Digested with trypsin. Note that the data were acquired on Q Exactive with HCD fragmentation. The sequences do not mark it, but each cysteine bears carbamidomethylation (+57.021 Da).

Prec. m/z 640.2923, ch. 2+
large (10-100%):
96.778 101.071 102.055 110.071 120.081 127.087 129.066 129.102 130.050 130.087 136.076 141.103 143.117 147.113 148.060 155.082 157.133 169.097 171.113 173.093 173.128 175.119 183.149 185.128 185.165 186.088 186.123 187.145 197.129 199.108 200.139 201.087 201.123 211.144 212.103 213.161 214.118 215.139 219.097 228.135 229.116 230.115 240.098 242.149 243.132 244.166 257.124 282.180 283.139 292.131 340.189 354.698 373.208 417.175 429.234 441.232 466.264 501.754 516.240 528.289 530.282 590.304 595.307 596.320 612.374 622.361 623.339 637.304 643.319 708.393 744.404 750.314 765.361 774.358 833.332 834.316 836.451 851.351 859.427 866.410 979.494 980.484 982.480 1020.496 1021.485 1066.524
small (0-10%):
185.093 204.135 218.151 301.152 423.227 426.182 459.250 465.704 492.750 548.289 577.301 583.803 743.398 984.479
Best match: YTQDNQTPIAE
Estimated probability: 75%
Not ruled out: anything else (25%)
Labelled peaks: 219.097 is y2, 148.060 is y1, 101.071 is Q immonium, 136.076 is Y immonium, 429.234 is y4, 530.282 is y5, 851.351 is b7, 102.055 is E immonium, 130.050 is y1-H2O, 201.087 is y2-H2O